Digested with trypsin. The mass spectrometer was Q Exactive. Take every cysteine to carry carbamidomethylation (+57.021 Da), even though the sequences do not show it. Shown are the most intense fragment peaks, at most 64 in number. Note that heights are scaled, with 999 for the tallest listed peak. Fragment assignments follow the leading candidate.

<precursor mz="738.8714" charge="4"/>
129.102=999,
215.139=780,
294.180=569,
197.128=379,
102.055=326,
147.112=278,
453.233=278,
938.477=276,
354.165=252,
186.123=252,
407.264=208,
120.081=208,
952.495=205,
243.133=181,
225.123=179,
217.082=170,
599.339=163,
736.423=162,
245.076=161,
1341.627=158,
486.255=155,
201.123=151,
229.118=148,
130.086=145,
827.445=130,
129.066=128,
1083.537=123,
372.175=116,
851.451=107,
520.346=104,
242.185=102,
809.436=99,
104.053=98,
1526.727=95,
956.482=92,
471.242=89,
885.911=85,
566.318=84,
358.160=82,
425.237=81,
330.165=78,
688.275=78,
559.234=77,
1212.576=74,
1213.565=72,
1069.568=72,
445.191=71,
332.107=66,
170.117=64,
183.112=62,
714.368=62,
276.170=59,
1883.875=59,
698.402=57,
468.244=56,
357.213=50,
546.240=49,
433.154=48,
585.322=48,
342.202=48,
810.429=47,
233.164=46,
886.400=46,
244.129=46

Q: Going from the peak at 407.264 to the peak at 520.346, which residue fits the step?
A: Gap 113.082: leucine or isoleucine (L/I), residue mass 113.084.

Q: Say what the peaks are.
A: y1 147.11 | y2 294.18 | y3 407.26 | y4 520.35 | y6 736.42 | y7 851.45 | y8 952.50 | y9 1083.54 | y10 1212.58 | y11 1341.63 | y13 1526.73 | y15^2+ 885.91 | y16 1883.88 | b2 243.13 | b3 372.18 | b4 471.24 | b7 827.45 | b8 956.48 | b9 1069.57 | y1-H2O 129.10 | y1-NH3 130.09 | y2-H2O 276.17 | y8-NH3^2+ 468.24 | b2-H2O 225.12 | b3-H2O 354.17 | b4-H2O 453.23 | b5-H2O 566.32 | b7-H2O 809.44 | b7-NH3 810.43 | b8-H2O 938.48 | a1 102.06 | a2 215.14 | internal GK 186.12 | internal EV-CO 201.12 | internal TD 217.08 | internal EV 229.12 | internal LK 242.19 | internal KD 244.13 | internal DE 245.08 | internal SEI 330.17 | internal DSE 332.11 | internal IEV 342.20 | internal LKD 357.21 | internal DEL 358.16 | internal TDSE 433.15 | internal DSEI 445.19 | internal LKDE 486.26 | imm M 104.05 | imm F 120.08

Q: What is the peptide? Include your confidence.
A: EIEVLKDELIDEGKEEMTDSEIIFK
Confidence: near certain

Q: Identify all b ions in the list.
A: b2, b3, b4, b7, b8 and b9.